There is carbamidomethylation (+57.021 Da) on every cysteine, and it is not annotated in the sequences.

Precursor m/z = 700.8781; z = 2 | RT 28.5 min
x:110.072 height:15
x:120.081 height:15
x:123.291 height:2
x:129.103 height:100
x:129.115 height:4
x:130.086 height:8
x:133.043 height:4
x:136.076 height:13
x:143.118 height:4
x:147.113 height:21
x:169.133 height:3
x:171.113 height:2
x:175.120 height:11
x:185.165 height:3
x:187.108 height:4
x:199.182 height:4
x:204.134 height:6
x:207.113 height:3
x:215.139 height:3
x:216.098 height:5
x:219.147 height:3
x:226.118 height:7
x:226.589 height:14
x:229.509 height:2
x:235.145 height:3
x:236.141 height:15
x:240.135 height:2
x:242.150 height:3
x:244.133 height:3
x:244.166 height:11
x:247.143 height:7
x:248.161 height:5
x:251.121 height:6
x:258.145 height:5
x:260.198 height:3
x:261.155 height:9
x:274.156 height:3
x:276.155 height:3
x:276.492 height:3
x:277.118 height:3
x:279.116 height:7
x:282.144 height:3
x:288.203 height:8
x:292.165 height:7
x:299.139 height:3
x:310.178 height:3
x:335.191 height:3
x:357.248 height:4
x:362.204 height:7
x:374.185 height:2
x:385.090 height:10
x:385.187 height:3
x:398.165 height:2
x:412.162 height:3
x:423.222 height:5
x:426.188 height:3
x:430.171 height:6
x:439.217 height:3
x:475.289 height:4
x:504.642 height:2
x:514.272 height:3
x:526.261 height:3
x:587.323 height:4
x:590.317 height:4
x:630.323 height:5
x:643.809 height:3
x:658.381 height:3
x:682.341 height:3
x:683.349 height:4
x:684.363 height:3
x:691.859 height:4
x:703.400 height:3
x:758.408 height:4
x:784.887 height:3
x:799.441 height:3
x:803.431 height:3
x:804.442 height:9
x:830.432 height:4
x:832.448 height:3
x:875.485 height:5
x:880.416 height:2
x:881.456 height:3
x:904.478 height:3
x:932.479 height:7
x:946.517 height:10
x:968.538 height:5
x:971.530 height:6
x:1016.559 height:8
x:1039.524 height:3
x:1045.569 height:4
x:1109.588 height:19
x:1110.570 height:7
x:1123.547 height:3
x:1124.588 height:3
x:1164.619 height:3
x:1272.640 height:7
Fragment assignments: 147.113 is y1 +K | 204.134 is y2 +G | 261.155 is y3 +G | 362.204 is y4 +T | 475.289 is y5 +L | 590.317 is y6 +D | 703.400 is y7 +I | 804.442 is y8 +T | 875.485 is y9 +A | 946.517 is y10 +A | 1109.588 is y11 +Y | 1272.640 is y12 +Y | 292.165 is b2 +KY | 526.261 is b4 +YA | 129.103 is y1-H2O | 130.086 is y1-NH3 | 187.108 is y2-NH3 | 244.133 is y3-NH3 | 274.156 is b2-H2O | 1123.547 is b10-NH3 | 691.859 is prec-H2O²⁺ | 216.098 is int(TGG) | 136.076 is immonium Y
Best candidate: KYYAATIDLTGGK
Assignment confidence: firm
Modified residues: none; Share of listed intensity explained: 43%; Order not fixed by the main ion series: none

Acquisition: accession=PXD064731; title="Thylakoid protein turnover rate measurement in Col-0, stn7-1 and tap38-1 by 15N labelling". The sample was sourced from Arabidopsis thaliana. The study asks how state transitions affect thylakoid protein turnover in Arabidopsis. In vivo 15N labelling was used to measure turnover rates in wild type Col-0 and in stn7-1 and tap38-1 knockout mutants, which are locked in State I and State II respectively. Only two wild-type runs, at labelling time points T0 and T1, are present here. Sample details: strain: Col-0; genotype: wild type; treatment: 15N metabolic labelling. Protease for the digest: trypsin. Fragment spectra were generated by HCD and measured on Orbitrap Exploris 240.